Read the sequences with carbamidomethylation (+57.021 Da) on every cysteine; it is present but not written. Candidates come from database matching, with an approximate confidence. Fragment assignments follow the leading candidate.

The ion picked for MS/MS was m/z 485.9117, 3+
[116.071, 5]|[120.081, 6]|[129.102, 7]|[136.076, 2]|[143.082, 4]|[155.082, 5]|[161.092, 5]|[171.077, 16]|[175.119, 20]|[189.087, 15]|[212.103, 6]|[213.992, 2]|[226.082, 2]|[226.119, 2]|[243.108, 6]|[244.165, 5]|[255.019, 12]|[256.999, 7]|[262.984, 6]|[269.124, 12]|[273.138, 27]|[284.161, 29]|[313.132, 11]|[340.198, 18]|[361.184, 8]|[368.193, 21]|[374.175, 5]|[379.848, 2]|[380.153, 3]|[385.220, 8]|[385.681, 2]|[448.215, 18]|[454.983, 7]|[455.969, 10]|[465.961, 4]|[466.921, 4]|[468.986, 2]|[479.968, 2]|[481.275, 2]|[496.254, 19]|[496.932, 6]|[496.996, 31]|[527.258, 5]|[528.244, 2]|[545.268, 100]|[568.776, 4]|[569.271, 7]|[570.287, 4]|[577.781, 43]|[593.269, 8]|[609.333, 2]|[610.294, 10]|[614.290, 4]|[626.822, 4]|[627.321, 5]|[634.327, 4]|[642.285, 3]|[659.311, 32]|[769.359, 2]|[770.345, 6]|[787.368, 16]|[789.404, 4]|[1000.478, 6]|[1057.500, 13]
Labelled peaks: 175.119 y1, 361.184 y3, 448.215 y4, 545.268 y5, 273.138 y5(2+), 659.311 y6, 787.368 y7, 1000.478 y10, 1057.500 y11, 577.781 y12(2+), 634.327 y13(2+), 189.087 b2, 570.287 b7, 527.258 y5-18, 528.244 y5-17, 642.285 y6-17, 769.359 y7-18, 770.345 y7-17, 568.776 y12-18(2+), 569.271 y12-17(2+), 171.077 b2-18, 284.161 b3-18, 161.092 a2, 155.082 internal PG, 212.103 internal NP, 243.108 internal QN, 269.124 internal PGGG, 368.193 internal PGGGV, 496.254 internal PGGGVQ
Plausible peptides: {"STLPGGGVQNPSADR": 0.99}
Mods: none
Calculated mass: 1454.7114 Da
Error: +1.3 ppm
Bond coverage: 11 of 14
Source protein: ADP-ribosylation factor-binding protein GGA2 (GGA2, Q9UJY4)
Protein positions: 402-416
Precursor neutral mass: 1454.713 Da
Residues the ladder does not order: S1-T2, A13-D14

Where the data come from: Sample from Homo sapiens. Ions fragmented via HCD.